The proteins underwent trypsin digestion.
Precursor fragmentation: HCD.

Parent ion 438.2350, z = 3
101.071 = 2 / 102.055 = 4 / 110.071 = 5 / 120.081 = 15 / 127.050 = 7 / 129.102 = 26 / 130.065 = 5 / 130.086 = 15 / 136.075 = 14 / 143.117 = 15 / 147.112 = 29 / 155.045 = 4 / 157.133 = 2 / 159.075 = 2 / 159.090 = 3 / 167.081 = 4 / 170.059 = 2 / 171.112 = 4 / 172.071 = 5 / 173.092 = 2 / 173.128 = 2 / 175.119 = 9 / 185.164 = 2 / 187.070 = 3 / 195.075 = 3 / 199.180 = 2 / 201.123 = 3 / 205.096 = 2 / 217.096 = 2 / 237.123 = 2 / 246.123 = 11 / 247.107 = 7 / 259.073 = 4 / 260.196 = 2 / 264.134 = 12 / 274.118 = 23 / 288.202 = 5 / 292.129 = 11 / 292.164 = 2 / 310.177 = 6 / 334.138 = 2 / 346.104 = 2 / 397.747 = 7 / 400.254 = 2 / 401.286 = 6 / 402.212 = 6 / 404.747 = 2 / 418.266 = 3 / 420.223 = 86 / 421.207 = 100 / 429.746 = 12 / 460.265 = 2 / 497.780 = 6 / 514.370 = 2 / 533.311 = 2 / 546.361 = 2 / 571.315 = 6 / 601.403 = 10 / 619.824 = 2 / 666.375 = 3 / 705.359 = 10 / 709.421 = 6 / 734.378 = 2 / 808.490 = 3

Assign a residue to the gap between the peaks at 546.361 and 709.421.
The peaks are 163.060 apart, matching tyrosine (Y) with residue mass 163.063.

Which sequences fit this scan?
- GNFGEVYKGTLK	99%

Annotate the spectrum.
102.055  imm(E)
120.081  imm(F)
129.102  y1-H2O
130.086  y1-NH3
136.075  imm(Y)
147.112  y1
155.045  b2-NH3
172.071  b2
201.123  y4-NH3^2
260.196  y2
334.138  int(FGE)
400.254  y4-H2O
404.747  y7^2
418.266  y4
460.265  y8-H2O^2
497.780  y9^2
546.361  y5
571.315  y10^2
619.824  y11-NH3^2
709.421  y6
808.490  y7

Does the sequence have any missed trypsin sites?
1, namely after K8.

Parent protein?
Tyrosine-protein kinase Fer (FER, P16591), residues 572 to 583.